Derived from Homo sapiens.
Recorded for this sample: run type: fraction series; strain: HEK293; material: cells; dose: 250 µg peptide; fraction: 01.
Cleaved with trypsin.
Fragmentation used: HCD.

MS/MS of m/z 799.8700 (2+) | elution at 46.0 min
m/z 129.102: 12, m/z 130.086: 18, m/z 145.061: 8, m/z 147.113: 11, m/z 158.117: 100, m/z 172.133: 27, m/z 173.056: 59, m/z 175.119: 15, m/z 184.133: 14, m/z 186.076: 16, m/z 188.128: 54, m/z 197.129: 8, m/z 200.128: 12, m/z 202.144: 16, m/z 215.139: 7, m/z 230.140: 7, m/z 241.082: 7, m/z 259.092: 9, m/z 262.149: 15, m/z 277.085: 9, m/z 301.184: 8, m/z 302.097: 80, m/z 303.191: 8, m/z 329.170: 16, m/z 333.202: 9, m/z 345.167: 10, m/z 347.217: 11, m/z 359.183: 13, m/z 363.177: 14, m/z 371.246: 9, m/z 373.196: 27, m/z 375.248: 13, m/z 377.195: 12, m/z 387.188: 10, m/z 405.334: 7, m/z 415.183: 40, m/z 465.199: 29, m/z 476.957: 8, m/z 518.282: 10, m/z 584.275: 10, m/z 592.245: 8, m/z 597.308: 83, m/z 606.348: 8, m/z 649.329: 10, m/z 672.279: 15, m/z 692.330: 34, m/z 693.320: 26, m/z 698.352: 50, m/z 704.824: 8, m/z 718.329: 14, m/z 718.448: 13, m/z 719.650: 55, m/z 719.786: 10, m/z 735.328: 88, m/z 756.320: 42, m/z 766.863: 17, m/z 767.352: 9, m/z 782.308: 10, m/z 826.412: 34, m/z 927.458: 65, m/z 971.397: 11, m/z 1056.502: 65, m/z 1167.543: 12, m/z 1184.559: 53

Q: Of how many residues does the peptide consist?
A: 13 residues in total.

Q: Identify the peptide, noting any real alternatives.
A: [+43.0058]-EEIQETQTPTHSR
How sure: 99%

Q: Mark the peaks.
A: 175.119 y1, 262.149 y2, 597.308 y5, 698.352 y6, 826.412 y7, 927.458 y8, 1056.502 y9, 1184.559 y10, 649.329 y11^2, 173.056 b1, 302.097 b2, 415.183 b3, 672.279 b5, 1167.543 y10-17, 584.275 y10-17^2, 145.061 a1, 387.188 a3